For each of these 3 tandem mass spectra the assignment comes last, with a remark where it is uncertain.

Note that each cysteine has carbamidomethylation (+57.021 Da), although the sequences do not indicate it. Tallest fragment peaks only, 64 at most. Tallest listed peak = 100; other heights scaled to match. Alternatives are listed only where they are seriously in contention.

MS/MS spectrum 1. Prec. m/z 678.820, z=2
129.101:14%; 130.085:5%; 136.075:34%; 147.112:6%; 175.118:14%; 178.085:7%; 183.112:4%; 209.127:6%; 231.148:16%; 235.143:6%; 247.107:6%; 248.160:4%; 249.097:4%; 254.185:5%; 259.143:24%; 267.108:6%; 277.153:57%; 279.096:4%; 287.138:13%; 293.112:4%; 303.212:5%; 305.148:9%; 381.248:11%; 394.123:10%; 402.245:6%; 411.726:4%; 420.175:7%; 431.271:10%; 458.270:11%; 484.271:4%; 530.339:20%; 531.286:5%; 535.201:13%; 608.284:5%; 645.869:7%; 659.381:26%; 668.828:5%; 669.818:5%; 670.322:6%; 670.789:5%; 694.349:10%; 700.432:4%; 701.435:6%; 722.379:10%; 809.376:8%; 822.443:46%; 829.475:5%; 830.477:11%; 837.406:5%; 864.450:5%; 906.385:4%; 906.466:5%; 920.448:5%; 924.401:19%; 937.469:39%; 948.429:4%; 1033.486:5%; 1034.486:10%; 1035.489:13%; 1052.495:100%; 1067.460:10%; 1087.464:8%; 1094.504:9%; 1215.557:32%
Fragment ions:
- 129.101: y1-H2O
- 130.085: y1-NH3
- 136.075: Imm-Y
- 147.112: y1
- 277.153: a2
- 279.096: internal YD
- 287.138: b2-H2O
- 293.112: internal YE
- 303.212: y2
- 305.148: b2
- 394.123: internal YDD
- 411.726: y6++
- 420.175: b3
- 431.271: y3
- 530.339: y4
- 535.201: b4
- 608.284: y9++
- 659.381: y5
- 669.818: parent-H2O++
- 670.322: parent-H2O++ isotope
- 822.443: y6
- 920.448: y7-NH3
- 937.469: y7
- 1034.486: y8-H2O
- 1035.489: y8-H2O isotope
- 1052.495: y8
- 1215.557: y9
Leading candidate: (+42.01)-VYDDYEVQRK (moderate)

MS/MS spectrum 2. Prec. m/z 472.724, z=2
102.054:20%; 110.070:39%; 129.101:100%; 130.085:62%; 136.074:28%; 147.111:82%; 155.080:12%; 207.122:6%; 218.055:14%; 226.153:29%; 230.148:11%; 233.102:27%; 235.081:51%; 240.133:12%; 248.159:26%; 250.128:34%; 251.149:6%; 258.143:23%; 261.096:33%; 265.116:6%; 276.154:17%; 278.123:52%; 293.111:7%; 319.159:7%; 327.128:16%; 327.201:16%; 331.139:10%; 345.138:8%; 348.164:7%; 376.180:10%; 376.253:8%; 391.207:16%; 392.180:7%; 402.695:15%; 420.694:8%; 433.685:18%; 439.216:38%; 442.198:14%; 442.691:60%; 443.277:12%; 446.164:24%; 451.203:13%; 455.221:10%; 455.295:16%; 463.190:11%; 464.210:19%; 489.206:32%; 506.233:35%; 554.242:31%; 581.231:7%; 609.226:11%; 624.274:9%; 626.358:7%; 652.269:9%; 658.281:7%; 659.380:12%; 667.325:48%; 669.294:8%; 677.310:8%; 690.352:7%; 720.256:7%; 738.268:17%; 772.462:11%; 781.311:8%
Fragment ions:
- 102.054: Imm-E
- 110.070: Imm-H
- 129.101: y1-H2O
- 130.085: y1-NH3
- 136.074: Imm-Y
- 147.111: y1
- 250.128: a2
- 251.149: internal HI
- 258.143: y2-H2O
- 261.096: b2-NH3
- 265.116: internal YE-CO
- 276.154: y2
- 278.123: b2
- 293.111: internal YE
- 391.207: b3
- 392.180: internal IDY
- 402.695: y6++
- 439.216: y3
- 464.210: parent-NH3++
- 489.206: b4-NH3
- 506.233: b4
- 554.242: y4
- 652.269: b5-NH3
- 667.325: y5
- 669.294: b5
- 781.311: b6-NH3
Leading candidate: (+26.02)-NHIDYEK (high)

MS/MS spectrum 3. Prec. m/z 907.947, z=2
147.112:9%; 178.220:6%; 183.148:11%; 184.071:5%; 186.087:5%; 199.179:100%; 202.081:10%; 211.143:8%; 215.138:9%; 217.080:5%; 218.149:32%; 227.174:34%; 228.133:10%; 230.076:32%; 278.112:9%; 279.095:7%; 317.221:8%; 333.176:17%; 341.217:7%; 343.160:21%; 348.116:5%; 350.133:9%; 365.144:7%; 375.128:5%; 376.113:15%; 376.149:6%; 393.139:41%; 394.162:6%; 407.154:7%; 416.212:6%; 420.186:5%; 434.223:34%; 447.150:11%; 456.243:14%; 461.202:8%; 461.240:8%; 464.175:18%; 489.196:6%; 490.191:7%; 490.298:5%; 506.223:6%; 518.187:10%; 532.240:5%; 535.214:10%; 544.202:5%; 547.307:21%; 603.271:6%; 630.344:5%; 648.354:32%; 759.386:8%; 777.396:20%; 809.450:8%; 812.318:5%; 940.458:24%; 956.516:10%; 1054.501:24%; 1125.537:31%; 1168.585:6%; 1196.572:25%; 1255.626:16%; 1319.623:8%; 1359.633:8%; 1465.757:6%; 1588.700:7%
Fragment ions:
- 147.112: y1
- 186.087: internal AN
- 199.179: a2
- 202.081: internal ND-CO
- 215.138: internal TL
- 217.080: internal TD
- 218.149: y2
- 227.174: b2
- 228.133: internal IN
- 230.076: internal ND
- 278.112: internal NY
- 279.095: internal DY
- 333.176: y3
- 341.217: b3
- 343.160: internal IND
- 350.133: internal DYA
- 376.149: internal YET-H2O
- 393.139: internal NDY
- 394.162: internal YET
- 407.154: internal NYE
- 416.212: y4-H2O
- 420.186: internal YAAN
- 434.223: y4
- 456.243: b4
- 464.175: internal NDYA
- 506.223: internal INDY
- 547.307: y5
- 630.344: y6-H2O
- 648.354: y6
- 759.386: y7-H2O
- 777.396: y7
- 940.458: y8
- 1054.501: y9
- 1125.537: y10
- 1196.572: y11
- 1359.633: y12
- 1588.700: y14
Leading candidate: LINDYAANYETLTDAK (high)

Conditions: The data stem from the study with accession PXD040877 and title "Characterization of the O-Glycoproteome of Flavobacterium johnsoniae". Organism(s): Flavobacterium johnsoniae UW101. The study characterises the O-glycoproteome of the gliding Bacteroidota bacterium Flavobacterium johnsoniae, identifying glycosylation sites and the major glycan structure. Cells were fractionated into membrane (cell envelope), soluble and culture fluid fractions. Each fraction was separated by SDS-PAGE into 12 bands and analysed. The sample: strain: UW101; material: soluble fraction; extract: SDS-PAGE gel bands, trypsin digest. Proteins were digested with trypsin. The data come from Orbitrap Fusion Lumos.